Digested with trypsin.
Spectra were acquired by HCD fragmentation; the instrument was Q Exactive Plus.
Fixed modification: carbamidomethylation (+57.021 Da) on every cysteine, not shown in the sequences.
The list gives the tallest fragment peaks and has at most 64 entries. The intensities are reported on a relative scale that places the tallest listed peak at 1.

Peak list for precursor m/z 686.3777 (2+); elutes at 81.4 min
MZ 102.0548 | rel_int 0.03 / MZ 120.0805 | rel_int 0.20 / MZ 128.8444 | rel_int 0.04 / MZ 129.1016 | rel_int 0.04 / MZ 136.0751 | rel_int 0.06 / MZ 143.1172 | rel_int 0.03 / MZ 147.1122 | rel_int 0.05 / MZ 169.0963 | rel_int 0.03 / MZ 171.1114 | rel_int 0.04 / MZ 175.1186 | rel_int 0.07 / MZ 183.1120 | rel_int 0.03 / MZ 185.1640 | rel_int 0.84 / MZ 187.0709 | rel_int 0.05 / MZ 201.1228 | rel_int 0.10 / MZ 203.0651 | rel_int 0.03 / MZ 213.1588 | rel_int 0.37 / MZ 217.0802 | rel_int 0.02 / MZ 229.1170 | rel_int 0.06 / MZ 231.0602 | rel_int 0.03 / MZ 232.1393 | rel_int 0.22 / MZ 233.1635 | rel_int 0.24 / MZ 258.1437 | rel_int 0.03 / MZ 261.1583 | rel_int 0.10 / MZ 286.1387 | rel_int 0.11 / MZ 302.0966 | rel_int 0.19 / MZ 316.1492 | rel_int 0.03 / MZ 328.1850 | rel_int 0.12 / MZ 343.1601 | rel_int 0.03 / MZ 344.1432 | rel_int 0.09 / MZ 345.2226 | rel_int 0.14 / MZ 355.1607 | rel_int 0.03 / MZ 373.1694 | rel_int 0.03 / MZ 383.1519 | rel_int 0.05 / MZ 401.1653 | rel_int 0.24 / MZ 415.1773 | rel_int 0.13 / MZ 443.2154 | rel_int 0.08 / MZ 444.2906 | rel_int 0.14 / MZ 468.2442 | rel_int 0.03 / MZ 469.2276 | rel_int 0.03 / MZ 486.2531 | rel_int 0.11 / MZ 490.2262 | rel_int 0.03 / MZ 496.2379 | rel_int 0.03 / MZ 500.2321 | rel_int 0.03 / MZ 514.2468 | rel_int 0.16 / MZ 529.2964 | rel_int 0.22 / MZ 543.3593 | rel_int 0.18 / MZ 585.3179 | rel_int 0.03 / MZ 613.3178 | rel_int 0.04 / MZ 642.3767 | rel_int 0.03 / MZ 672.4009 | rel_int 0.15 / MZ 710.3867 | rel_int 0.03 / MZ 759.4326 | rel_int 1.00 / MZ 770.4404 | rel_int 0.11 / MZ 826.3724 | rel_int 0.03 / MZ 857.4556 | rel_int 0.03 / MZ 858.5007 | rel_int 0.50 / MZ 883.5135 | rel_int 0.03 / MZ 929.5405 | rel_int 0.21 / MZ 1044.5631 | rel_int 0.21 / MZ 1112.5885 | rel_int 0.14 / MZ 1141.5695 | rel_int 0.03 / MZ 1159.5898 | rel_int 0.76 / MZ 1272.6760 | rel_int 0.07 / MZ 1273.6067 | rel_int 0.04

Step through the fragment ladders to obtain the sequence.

The neutral mass of the precursor (m/z 686.3777, 2+) is 1370.741 Da.

y ions in order from the C-terminus, measured from water plus a proton (19.018):
y1 175.1186: +156.1008 = R
y2 232.1393: +57.0207 = G
y3 345.2226: +113.0833 = L/I
y4 444.2906: +99.0680 = V
y5 543.3593: +99.0687 = V
y6 672.4009: +129.0416 = E
y7 759.4326: +87.0317 = S
y8 858.5007: +99.0681 = V
y9 929.5405: +71.0398 = A
y10 1044.5631: +115.0226 = D
y11 1159.5898: +115.0267 = D
y12 1272.6760: +113.0862 = L/I
Last y ion to MH+: 99.07 = V

b series (read from the N-terminus; start 1.007, a proton):
b2 213.1588: +212.1515 = possibly L/I + V (order not shown)
b3 328.1850: +115.0262 = D
b4 443.2154: +115.0304 = D
b5 514.2468: +71.0314 = A
b6 613.3178: +99.0710 = V

The spectrum matches VLDDAVSEVVLGR, whose calculated mass is 1370.741 Da. The mass differences alone cannot distinguish L from I.

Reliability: 0.99
Peak assignments: y7 (759.4326), a2 (185.1640), y11 (1159.5898), y8 (858.5007), b2 (213.1588), internal-DDAV (401.1653), y2 (232.1393), y10 (1044.5631), y9 (929.5405), internal-DDA (302.0966), y5 (543.3593), b5 (514.2468), y6 (672.4009), y4 (444.2906), y3 (345.2226), internal-LDDA (415.1773), b3 (328.1850), a5 (486.2531), internal-DAV (286.1387), internal-LD-CO (201.1228), internal-LDD (344.1432), b4 (443.2154), y1 (175.1186), y12 (1272.6760), internal-LD (229.1170), internal-DA (187.0709), internal-AV (171.1114), b6 (613.3178), internal-DAVS (373.1694), internal-DD (231.0602), internal-VSE (316.1492), y11-H2O (1141.5695), b5-H2O (496.2379), internal-AV-CO (143.1172), internal-AVS (258.1437), internal-DD-CO (203.0651), a6 (585.3179), imm(E) (102.0548), internal-SE (217.0802)